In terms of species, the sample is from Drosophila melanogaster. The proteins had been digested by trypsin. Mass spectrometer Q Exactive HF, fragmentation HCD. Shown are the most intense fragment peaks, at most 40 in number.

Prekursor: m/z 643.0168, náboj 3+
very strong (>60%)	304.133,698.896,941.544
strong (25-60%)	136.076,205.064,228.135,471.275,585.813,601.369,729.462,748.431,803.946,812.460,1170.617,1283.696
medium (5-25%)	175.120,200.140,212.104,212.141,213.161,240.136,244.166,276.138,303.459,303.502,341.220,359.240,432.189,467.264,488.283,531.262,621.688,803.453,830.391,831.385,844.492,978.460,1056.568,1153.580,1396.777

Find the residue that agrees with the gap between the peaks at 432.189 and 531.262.
The gap amounts to 99.073; the matching residue is valine (V) at residue mass 99.068.

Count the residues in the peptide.
The peptide has 17 residues.

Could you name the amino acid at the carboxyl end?
It is arginine (R).

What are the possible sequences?
M(ox)GVQVLINDPDKLEAIR
Estimated confidence: almost certain
Other candidates: none in contention

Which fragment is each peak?
941.544: y8 | 698.896: y12++ | 304.133: b3 | 1170.617: y10 | 803.946: y14-NH3++ | 205.064: b2 | 471.275: y8++ | 748.431: y13++ | 812.460: y14++ | 601.369: y5 | 729.462: y6 | 585.813: y10++ | 228.135: internal VQ | 1283.696: y11 | 1056.568: y9 | 803.453: y14-H2O++ | 175.120: y1 | 240.136: b3-CH4SO | 432.189: b4 | 276.138: a3 | 488.283: y4 | 1396.777: y12 | 341.220: internal QVL | 1153.580: y10-NH3 | 200.140: internal VQ-CO | 844.492: y7 | 621.688: precursor-CH4SO+++ | 359.240: y3 | 213.161: internal VL | 531.262: b5 | 467.264: b5-CH4SO

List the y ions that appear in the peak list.
y1, y3, y4, y5, y6, y7, y8, y9, y10, y11, y12, y13 and y14.

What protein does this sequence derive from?
T-complex protein 1 subunit alpha (CCT1, P12613), residues 251 to 267.

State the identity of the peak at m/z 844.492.
That peak, m/z 844.492, is y7: the last 7 residues (DKLEAIR), charge 1+.